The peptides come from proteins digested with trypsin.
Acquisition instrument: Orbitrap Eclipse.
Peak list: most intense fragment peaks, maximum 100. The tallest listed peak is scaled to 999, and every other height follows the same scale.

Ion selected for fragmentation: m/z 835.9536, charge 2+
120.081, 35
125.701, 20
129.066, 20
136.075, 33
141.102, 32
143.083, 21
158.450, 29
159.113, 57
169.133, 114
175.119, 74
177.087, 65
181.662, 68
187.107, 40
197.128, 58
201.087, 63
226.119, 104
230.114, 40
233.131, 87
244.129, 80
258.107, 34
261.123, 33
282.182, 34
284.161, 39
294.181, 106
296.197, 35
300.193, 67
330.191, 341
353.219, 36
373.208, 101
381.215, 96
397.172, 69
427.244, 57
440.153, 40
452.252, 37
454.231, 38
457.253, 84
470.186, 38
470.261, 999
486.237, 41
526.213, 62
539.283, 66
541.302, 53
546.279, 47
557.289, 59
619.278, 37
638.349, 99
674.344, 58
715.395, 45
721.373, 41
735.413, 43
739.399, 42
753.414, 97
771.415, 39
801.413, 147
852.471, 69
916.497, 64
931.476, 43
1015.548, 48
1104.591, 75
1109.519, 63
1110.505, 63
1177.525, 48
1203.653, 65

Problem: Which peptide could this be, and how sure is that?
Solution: SVLAGELTVYPAPPVSA (confidence 0.99)

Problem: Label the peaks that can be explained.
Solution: 177.087 is y(2), 373.208 is y(4), 470.261 is y(5), 541.302 is y(6), 638.349 is y(7), 801.413 is y(8), 187.107 is b(2), 300.193 is b(3), 557.289 is b(6), 771.415 is b(8), 452.252 is y(5)-H2O, 282.182 is b(3)-H2O, 353.219 is b(4)-H2O, 539.283 is b(6)-H2O, 753.414 is b(8)-H2O, 852.471 is b(9)-H2O, 1015.548 is b(10)-H2O, 159.113 is a(2), 129.066 is internal AG, 169.133 is internal PV-CO, 197.128 is internal PV, 258.107 is internal AGE, 261.123 is internal YP, 284.161 is internal PVS, 294.181 is internal PPV, 381.215 is internal PPVS, 136.075 is immonium Y

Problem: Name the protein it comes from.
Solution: Uncharacterized protein Rv2597 (Rv2597, P9WL73), residues 190 to 206.

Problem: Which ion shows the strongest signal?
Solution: The ion at m/z 470.261 is y(5), corresponding to the last 5 residues (PPVSA), charge 1+.

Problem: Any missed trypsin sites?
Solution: Zero.

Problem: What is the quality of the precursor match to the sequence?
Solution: m/z (calc) = 835.9536; error = 0.0 ppm.